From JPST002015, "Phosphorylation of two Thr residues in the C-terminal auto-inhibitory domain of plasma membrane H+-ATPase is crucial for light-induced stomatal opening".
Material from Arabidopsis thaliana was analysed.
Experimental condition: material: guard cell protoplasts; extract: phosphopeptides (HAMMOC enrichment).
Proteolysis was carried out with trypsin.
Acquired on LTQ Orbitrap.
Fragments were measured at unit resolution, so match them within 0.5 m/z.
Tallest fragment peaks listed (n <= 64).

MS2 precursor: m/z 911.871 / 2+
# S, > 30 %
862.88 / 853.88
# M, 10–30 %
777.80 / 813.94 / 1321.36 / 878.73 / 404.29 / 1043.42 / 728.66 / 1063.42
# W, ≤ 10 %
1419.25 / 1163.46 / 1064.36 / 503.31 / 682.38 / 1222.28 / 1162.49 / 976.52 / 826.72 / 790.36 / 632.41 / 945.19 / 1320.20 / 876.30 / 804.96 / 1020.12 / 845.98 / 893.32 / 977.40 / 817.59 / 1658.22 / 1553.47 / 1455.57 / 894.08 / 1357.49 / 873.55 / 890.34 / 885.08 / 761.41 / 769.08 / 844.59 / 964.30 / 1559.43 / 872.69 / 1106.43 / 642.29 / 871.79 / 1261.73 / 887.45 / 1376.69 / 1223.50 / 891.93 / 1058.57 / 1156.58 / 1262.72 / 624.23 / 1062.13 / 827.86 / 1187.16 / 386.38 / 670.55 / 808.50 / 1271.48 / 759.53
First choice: AVVDS(ph)DLS(ph)DEEVGTVK [0.99]
Mods: phosphorylation on S5 and phosphorylation on S8
Explained intensity: 47%
Backbone bonds with an ion: 8 of 15
Observed mass: 1821.727 Da
Residues whose order the peaks leave open: A1-V3, D4-S5, S8-D9, G13-K16
Fragment ions: 862.88 precursor-H3PO4++, 1321.36 b12-H3PO4+, 404.29 y4+, 1043.42 y9+, 728.66 y13-H3PO4++, 1419.25 b12+, 1163.46 a10+, 503.31 y5+, 682.38 b7-H3PO4+, 1222.28 b11-H3PO4+, 632.41 y6+, 1553.47 y13+, 1455.57 y13-H3PO4+, 761.41 y7+, 964.30 b9-H3PO4+, 1559.43 b14-H2O+, 1058.57 y10-H3PO4+, 1156.58 y10+, 386.38 y4-H2O+, 1271.48 y11+